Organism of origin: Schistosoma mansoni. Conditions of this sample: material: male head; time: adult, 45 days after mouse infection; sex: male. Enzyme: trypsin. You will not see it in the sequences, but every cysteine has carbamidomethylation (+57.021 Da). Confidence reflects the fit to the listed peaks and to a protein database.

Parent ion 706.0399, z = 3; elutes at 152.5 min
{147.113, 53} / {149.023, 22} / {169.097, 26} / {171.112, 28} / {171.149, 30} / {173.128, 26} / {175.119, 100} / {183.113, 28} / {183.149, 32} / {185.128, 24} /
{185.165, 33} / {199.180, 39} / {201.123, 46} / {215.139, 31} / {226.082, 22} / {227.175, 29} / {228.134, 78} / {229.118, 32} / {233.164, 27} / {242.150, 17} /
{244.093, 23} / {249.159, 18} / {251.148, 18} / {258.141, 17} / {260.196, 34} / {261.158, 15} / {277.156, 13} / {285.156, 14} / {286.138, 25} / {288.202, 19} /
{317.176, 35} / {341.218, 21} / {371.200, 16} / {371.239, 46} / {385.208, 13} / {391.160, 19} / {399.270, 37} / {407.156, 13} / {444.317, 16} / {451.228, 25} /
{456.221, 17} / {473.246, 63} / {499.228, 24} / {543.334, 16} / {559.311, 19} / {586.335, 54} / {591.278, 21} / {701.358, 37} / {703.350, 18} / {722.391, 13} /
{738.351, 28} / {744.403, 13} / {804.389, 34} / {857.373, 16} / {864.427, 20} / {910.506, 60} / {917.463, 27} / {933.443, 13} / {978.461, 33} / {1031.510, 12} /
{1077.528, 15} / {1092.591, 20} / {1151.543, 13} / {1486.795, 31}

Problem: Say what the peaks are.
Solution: 175.12 (y1), 473.25 (y4), 586.34 (y5), 701.36 (y6), 864.43 (y7), 978.46 (y8), 1077.53 (y9), 171.11 (b2), 286.14 (b3), 385.21 (b4), 456.22 (y4-NH3), 285.16 (y5-NH3++), 258.14 (a3)

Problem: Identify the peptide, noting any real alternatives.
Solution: GIDVQQVSLVVNYDLPSNR [high]

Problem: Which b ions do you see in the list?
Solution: b2, b3 and b4.